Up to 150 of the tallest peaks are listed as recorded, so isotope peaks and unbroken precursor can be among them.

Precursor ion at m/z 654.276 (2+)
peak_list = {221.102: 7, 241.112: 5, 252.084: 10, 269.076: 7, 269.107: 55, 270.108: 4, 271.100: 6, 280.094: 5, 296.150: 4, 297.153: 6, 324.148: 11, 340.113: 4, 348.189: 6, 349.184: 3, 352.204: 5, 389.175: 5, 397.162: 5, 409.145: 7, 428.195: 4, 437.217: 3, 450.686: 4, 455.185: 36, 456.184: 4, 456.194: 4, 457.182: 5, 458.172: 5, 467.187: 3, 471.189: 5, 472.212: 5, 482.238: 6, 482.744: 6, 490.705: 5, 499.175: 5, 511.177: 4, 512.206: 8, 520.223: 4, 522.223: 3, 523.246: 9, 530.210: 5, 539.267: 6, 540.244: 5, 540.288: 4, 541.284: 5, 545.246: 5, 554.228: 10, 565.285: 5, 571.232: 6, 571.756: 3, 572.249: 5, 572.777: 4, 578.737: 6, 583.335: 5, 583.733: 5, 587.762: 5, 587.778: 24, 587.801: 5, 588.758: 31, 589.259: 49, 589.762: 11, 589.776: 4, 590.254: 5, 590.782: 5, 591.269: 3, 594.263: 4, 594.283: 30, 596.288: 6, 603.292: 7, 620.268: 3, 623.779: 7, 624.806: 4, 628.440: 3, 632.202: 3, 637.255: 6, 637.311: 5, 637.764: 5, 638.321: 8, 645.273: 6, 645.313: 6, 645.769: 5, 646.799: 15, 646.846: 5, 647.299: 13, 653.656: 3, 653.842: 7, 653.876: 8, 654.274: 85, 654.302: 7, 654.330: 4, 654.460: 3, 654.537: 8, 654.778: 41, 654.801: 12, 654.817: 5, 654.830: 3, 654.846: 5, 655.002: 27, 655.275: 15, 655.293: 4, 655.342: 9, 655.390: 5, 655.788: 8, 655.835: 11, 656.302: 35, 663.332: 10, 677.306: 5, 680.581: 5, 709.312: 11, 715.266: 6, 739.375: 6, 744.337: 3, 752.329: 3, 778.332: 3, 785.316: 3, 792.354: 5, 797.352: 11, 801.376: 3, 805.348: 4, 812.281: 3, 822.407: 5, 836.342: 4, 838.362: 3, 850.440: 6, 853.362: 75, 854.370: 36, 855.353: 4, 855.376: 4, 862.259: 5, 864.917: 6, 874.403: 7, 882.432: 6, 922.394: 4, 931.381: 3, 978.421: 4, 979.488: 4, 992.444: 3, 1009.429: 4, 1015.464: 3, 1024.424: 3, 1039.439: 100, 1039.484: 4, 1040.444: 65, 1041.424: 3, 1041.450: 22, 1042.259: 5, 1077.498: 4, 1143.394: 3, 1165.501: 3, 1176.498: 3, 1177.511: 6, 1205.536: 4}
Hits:
1. MHWGSDASSSSR - 0.99
PTMs: none
Elemental formula: C52H78N18O20S
Backbone bonds with an ion: 8 of 11
Fragment ions: 241.112 is a2 | 269.107 is b2 | 270.108 is b2 isotope | 349.184 is y3 | 455.185 is b3 | 456.184 is b3 isotope | 471.189 is b9-H2O++ | 512.206 is b4 | 520.223 is y10++ | 523.246 is y5 | 588.758 is y11++ | 594.283 is y6 | 645.273 is precursor-H2O++ | 645.769 is precursor-H2O++ isotope | 654.274 is precursor++ | 709.312 is y7 | 778.332 is y8-H2O | 785.316 is b7 | 836.342 is y9-NH3 | 853.362 is y9 | 854.370 is y9 isotope | 855.376 is y9 2nd isotope | 1039.439 is y10 | 1040.444 is y10 isotope | 1041.450 is y10 2nd isotope | 1176.498 is y11

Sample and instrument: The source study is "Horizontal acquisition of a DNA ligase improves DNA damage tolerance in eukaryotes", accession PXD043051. The origin of the sample is Adineta vaga. Conditions of this sample: material: whole animal soluble protein extract. Enzymatic digestion was performed using trypsin. Mass spectrometer: timsTOF Pro.